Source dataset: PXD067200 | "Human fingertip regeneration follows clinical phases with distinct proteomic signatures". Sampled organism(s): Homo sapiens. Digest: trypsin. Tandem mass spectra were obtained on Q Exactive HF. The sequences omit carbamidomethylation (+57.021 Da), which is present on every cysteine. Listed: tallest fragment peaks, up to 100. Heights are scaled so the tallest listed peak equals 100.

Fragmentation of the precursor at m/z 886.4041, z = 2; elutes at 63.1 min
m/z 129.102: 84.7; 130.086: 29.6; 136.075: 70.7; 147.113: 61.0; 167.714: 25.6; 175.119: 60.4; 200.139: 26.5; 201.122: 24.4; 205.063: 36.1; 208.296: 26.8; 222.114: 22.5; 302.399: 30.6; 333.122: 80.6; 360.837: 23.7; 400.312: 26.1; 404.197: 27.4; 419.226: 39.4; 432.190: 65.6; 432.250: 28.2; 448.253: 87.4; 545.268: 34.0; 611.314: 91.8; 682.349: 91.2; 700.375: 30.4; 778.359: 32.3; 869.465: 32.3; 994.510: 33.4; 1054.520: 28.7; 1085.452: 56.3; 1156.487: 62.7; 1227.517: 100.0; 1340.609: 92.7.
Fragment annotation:
147.113,y1 +K
419.226,y4 +GSQ
778.359,y7 +TEE
1085.452,y9 +CF
1156.487,y10 +A
1227.517,y11 +A
1340.609,y12 +L
205.063,b2 +GM[Oxidation]
333.122,b3 +Q
432.190,b4 +V
545.268,b5 +L
129.102,y1-H2O
130.086,y1-NH3
404.197,a4
Top hit: GM[Oxidation]QVLAACFTEEGSQK
Probability correct: 0.99
Mass error: +1.1 ppm
Intensity explained: 51%
Bonds covered: 9 of 15
Protein match: Short-chain dehydrogenase/reductase family 9C member 7 (SDR9C7, Q8NEX9)
Location: 49-64
Protein's organism: Homo sapiens
Observed mass: 1770.794 Da